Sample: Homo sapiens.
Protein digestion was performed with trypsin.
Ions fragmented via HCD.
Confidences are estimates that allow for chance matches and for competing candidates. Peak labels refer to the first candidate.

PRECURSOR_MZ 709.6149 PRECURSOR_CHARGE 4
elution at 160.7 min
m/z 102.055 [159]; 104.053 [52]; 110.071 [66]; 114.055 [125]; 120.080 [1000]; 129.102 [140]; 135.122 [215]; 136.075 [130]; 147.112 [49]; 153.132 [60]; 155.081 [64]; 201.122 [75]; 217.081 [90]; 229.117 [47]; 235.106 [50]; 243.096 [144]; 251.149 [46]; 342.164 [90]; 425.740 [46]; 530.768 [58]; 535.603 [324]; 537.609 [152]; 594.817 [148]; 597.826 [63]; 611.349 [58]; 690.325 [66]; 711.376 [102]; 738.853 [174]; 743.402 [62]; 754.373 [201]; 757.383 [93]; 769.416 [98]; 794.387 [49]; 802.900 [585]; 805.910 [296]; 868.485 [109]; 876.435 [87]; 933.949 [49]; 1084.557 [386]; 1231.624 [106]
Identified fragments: 147.11 = y1 +K; 594.82 = y10(2+); 754.37 = y13(2+) +GFD; 802.90 = y14(2+) +P; 535.60 = y14(3+); 876.44 = y15(2+) +F; 933.95 = y16(2+) +D; 794.39 = y21(3+); 611.35 = b5; 769.42 = b7 +GT; 868.49 = b8 +V; 1084.56 = b10 +TD; 1231.62 = b11 +F; 129.10 = y1-H2O; 425.74 = b8-H2O(2+); 155.08 = int(PG); 201.12 = int(TV); 217.08 = int(TD); 102.06 = imm(E); 120.08 = imm(F)
Candidate: [Carbamyl]-AQVLRGTVTDFPGFDERADAETLRK (probable)
Theoretical neutral mass: 2834.4311 Da | Precursor error: -0.2 ppm | Bond coverage: 10 of 24 | Measured neutral mass: 2834.430 Da | Residues the ladder does not order: A1-L4, G6-T7, G13-D15, E16-R24